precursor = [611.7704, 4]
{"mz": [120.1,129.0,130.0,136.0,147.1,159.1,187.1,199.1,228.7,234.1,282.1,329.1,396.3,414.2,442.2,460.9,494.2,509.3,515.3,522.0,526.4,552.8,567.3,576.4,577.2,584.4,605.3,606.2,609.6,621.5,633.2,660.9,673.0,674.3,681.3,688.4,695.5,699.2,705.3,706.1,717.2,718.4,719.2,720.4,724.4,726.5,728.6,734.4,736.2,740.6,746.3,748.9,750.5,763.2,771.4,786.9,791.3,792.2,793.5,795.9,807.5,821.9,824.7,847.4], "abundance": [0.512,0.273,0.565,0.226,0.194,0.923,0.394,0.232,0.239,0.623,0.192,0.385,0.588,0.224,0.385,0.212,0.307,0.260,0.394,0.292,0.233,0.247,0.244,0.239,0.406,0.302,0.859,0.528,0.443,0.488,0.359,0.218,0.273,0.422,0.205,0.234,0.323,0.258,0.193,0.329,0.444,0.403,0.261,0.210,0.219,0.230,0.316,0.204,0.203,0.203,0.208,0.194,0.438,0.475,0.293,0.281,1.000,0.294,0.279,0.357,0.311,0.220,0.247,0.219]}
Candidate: SASPNFNTSGGASAGGSDEGSSSSLGR
Estimated confidence: 0.60
Next best: anything else (0.40)
Peak annotations:
mz,ion
750.5,y8
159.1,b2
414.2,y4-H2O
576.4,a6
120.1,imm F

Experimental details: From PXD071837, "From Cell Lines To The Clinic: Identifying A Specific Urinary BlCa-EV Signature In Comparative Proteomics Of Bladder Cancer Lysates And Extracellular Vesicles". The sample was taken from Homo sapiens. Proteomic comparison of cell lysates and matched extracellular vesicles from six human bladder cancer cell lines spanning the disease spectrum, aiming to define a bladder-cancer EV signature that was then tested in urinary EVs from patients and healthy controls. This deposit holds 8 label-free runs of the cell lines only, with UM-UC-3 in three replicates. The protease here was trypsin. Peptides were fragmented with HCD and the spectra were recorded on Orbitrap Eclipse. Fragment m/z values are accurate only to about 0.5.